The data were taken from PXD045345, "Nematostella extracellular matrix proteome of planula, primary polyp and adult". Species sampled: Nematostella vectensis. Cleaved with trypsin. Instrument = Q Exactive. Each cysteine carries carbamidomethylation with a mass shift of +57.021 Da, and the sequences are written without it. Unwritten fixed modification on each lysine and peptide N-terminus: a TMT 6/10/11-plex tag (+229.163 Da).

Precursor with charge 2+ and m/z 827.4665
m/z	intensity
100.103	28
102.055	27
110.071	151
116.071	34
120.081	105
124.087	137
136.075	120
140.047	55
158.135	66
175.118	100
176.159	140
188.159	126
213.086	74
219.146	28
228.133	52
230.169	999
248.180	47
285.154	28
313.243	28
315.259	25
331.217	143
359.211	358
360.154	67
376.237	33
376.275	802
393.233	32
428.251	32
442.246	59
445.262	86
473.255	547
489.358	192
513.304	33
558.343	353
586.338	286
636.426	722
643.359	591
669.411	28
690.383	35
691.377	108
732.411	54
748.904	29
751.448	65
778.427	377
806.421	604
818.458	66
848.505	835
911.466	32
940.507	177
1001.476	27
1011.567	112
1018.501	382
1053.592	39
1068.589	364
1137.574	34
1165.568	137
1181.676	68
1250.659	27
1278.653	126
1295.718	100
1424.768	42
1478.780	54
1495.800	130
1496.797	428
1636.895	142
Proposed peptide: ENIGYPDFIK, 0.99
Theoretical neutral mass: 1652.9180 Da | Explained intensity: 78% | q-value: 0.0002 | Observed mass: 1652.918 Da | Residues the ladder does not order: none
Peaks accounted for: y1 = 376.28, y2 = 489.36, y3 = 636.43, y4 = 751.45, y5 = 848.51, y6 = 1011.57, y7 = 1068.59, y8 = 1181.68, y9 = 1295.72, b1 = 359.21, b2 = 473.26, b3 = 586.34, b4 = 643.36, b5 = 806.42, b7 = 1018.50, b8 = 1165.57, b9 = 1278.65, b7-NH3 = 1001.48, a1 = 331.22, a2 = 445.26, a3 = 558.34, a5 = 778.43, a8 = 1137.57, a9 = 1250.66, prec-H2O++ = 818.46, int PD = 213.09, int NI = 228.13, int NIG = 285.15, int PDF = 360.15, imm E = 102.06, imm F = 120.08, imm Y = 136.08, cleaved tag = 230.17